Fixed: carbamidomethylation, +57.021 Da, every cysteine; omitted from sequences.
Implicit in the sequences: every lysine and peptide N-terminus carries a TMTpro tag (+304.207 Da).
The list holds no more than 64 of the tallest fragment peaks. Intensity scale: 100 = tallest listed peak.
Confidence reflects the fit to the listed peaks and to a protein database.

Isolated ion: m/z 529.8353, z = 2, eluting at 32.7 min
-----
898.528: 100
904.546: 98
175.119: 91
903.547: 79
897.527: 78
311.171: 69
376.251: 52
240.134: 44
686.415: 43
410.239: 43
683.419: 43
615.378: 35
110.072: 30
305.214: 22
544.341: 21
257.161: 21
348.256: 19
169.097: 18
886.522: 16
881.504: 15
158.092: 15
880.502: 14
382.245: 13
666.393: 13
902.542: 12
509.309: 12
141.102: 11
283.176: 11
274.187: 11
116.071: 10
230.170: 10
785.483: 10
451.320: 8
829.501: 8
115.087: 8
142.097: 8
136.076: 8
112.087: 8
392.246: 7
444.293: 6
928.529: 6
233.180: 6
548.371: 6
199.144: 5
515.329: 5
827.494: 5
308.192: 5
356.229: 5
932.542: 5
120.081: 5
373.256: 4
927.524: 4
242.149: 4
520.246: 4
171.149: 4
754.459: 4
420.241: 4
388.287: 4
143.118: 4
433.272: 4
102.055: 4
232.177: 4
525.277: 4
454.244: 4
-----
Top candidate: APAAAVVR 99%
PTMs: only the fixed ones; Molecular formula: C41[13C]7H84N12[15N]2O12; Calculated mass: 1057.6569 Da; Matched intensity: 48%; Bonds covered: 6 of 7; Organism: Homo sapiens; Observed mass: 1057.656 Da; Order taken from the database: P2-A3
Assignments: {"112.09": "imm R-NH3", "158.09": "y1-NH3", "175.12": "y1", "240.13": "internal PAA", "242.15": "internal AAV", "257.16": "y2-NH3", "274.19": "y2", "305.21": "intact tag", "311.17": "internal PAAA", "348.26": "a1", "356.23": "y3-NH3", "373.26": "y3", "376.25": "b1", "410.24": "internal PAAAV", "444.29": "y4", "509.31": "internal PAAAVV", "515.33": "y5", "544.34": "b3", "615.38": "b4", "666.39": "y7-NH3", "683.42": "y7", "686.42": "b5", "785.48": "b6"}

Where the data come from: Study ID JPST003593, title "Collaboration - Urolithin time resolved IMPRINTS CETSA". In terms of species, the sample is from Homo sapiens. HEK293 cells treated, heat-challenged (IMPRINTS-CETSA), soluble proteins digested, TMT16-labelled, pooled and fractionated offline; fractions analysed by LC-MS/MS on a Q Exactive. Cleavage enzyme: trypsin. Instrument and fragmentation method: Q Exactive, HCD.